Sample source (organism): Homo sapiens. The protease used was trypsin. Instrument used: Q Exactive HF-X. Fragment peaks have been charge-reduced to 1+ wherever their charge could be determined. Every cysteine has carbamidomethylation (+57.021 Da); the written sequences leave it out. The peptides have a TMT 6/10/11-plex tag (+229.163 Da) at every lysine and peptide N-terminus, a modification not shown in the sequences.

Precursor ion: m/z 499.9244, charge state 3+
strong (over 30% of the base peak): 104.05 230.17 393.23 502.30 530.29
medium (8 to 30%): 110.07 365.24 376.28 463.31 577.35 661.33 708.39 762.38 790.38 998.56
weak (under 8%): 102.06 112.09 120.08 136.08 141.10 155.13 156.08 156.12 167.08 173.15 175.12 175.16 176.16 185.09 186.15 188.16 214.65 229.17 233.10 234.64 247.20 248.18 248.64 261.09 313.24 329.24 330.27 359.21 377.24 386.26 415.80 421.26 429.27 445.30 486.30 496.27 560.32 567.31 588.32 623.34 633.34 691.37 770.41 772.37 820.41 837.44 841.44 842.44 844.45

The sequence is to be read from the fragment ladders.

The precursor at m/z 499.9244, charge 3+, has a neutral mass of 1496.751 Da.

y series read C-terminus first; origin at water plus a proton (19.018):
y1 376.28: +357.26 = K(+229.16)
y2 463.31: +87.03 = S
y3 577.35: +114.04 = N
y4 708.39: +131.04 = M
y5 837.44: +129.05 = E
Gap between the last y ion and the whole peptide (MH+): 660.32 = an open gap

b ions: N-terminus first, starting mass one proton (1.007):
b1 393.23: +392.22 = Y with the terminal +229.16
b2 530.29: +137.06 = H
b3 661.33: +131.04 = M
b4 790.38: +129.05 = E

The matching sequence is YHMEMNSK, which has a calculated mass of 1496.752 Da.

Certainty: very high
Interpreted peaks: 376.28 [y1+], 463.31 [y2+], 577.35 [y3+], 708.39 [y4+], 837.44 [y5+], 393.23 [b1+], 530.29 [b2+], 661.33 [b3+], 790.38 [b4+], 445.30 [y2-H2O+], 560.32 [y3-NH3+], 691.37 [y4-NH3+], 820.41 [y5-NH3+], 772.37 [b4-H2O+], 365.24 [a1+], 502.30 [a2+], 633.34 [a3+], 762.38 [a4+], 233.10 [internal ME-CO], 261.09 [internal ME], 102.06 [imm E], 104.05 [imm M], 110.07 [imm H], 136.08 [imm Y], 230.17 [intact tag]